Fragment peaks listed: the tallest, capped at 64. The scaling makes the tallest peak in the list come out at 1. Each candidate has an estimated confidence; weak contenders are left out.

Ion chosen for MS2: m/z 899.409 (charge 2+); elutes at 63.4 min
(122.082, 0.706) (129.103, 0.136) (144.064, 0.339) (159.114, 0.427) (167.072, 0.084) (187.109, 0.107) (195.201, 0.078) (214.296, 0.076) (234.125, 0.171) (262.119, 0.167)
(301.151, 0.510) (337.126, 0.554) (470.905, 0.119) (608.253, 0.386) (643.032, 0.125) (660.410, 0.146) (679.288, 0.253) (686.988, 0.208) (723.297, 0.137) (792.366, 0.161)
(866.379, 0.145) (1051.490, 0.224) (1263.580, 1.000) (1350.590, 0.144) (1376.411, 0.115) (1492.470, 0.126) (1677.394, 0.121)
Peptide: SVNFSPDGTTLASGSDDK
P(correct): 90%
PTMs: none
Chemical formula: C74H116N20O32
Calculated mass: 1796.8065 Da
Explained intensity: 54%
Bonds covered: 8 of 17
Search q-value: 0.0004
Precursor neutral mass: 1796.803 Da
Residues whose order the peaks leave open: S1-V2, P6-D7, G8-T10, S13-K18
Interpreted peaks: 608.253 (y6), 679.288 (y7 +A), 792.366 (y8 +L), 1051.490 (y11 +GTT), 1263.580 (y13 +PD), 1350.590 (y14 +S), 187.109 (b2 +SV), 301.151 (b3 +N), 129.103 (y1-18), 159.114 (a2), 234.125 (int(NF-28)), 262.119 (int(NF))

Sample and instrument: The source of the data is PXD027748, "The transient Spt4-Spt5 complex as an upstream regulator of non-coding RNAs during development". Organism of origin: Paramecium tetraurelia. Sample conditions: material: whole-cell extract; time: beginning of sexual cycle (meiosis); medium: WGP medium, then starved; extract: anti-FLAG immunoprecipitate. Peptides were generated by digestion with trypsin. Instrument used: Q Exactive.